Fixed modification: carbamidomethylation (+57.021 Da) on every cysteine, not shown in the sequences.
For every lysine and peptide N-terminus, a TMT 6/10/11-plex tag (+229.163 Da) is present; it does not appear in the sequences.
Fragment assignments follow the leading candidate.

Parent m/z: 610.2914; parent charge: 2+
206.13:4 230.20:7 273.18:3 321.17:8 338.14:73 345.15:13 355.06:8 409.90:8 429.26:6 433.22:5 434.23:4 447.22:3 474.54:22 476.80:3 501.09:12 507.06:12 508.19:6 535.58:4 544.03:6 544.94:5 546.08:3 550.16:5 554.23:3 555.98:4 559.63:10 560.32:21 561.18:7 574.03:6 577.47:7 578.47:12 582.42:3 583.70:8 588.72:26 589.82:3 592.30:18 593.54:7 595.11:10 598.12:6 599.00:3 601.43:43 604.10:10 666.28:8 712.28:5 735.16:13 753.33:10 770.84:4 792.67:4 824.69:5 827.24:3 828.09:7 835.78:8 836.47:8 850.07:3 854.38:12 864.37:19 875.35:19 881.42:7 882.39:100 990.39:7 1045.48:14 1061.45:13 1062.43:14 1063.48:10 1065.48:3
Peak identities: 338.14 y_2; 554.23 y_4; 712.28 y_6; 875.35 y_7; 345.15 b_1; 508.19 b_2; 595.11 b_3; 666.28 b_4; 753.33 b_5; 882.39 b_6; 1045.48 b_7; 321.17 y_2-NH3; 864.37 b_6-H2O; 854.38 a_6; 601.43 p-H2O++
Suggested sequence: DYSASEYR
Assignment confidence: confident
Mods: only the fixed ones | Chemical formula: C50[13C]4H79N12[15N]O19 | Mass error: -3.1 ppm | Share of listed intensity explained: 47% | Bond coverage: 7 of 7 | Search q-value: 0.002 | Peptide ends: one end was not made by the enzyme

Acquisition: Sample from Rattus norvegicus. Sample conditions: strain: Han Wistar (RjHan:WI); time: 12 weeks on diet; diet: CDAA and CSAA animals mixed in one TMT plex. The proteins had been digested by trypsin. Mass spectrometer: Orbitrap Fusion Lumos. Fragmentation method: CID. The fragment scans are low resolution (about ±0.5 m/z).